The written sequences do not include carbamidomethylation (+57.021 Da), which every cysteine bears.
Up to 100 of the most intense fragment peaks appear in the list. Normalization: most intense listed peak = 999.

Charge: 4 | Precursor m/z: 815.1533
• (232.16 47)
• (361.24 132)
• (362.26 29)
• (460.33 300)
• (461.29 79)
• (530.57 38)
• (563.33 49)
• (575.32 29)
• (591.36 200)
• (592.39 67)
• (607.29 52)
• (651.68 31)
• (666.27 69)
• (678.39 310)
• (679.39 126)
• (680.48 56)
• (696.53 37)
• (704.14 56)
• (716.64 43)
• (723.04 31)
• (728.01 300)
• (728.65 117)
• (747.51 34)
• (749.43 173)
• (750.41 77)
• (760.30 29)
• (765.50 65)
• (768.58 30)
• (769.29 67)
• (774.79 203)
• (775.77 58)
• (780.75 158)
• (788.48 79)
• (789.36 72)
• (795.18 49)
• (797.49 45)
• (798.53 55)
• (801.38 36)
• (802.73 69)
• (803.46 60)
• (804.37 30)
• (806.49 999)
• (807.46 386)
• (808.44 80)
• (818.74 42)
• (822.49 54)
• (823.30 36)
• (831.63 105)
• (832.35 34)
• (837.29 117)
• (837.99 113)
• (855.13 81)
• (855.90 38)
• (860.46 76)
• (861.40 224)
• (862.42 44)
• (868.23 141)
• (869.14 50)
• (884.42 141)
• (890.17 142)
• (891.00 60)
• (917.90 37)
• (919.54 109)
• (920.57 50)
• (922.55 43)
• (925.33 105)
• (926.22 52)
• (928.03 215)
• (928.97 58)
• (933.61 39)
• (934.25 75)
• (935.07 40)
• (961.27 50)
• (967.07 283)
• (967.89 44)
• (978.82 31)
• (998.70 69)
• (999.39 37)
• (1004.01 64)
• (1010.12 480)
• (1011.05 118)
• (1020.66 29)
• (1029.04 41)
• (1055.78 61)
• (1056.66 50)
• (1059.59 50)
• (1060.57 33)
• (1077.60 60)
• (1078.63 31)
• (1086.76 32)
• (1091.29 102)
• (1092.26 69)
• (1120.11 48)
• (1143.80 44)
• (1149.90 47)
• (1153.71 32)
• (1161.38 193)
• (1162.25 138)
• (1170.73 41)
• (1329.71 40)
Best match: LGAHLAPGTTVM[Oxidation]HEGFVNFNAGTLGASMVEGR (98%)
Mods: oxidation on M12; Chemical formula: C141H221N41O44S2; Monoisotopic mass: 3256.5758 Da; Explained intensity: 45%; Observed mass: 3256.584 Da; Stretches of unproven order: L1-A6, P7-V17, N20-A21, T23-L24, G31-R32
Ion assignments:
m/z 232.16: y2+
m/z 361.24: y3+
m/z 362.26: y3+ 13C
m/z 460.33: y4+
m/z 461.29: y4+ 13C
m/z 563.33: b6+
m/z 591.36: y5+
m/z 592.39: y5+ 13C
m/z 678.39: y6+
m/z 679.39: y6+ 13C
m/z 728.01: b21+++
m/z 749.43: y7+
m/z 750.41: y7+ 13C
m/z 780.75: y22+++ or b23+++
m/z 806.49: y8+
m/z 807.46: y8+ 13C
m/z 837.29: b25+++
m/z 868.23: b17++
m/z 890.17: b27+++
m/z 919.54: y9+ or b10+
m/z 925.33: b18++
m/z 998.70: b19++
m/z 1020.66: y10+
m/z 1059.59: y11-H2O+
m/z 1077.60: y11+
m/z 1078.63: y11+ 13C
m/z 1091.29: b21++

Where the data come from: Sample origin: Cutibacterium granulosum DSM 20700. Peptides were produced with trypsin as the protease. Fragmentation by CID; spectra measured on Orbitrap Fusion Lumos. Fragment masses are of low resolution, good to about 0.5 m/z.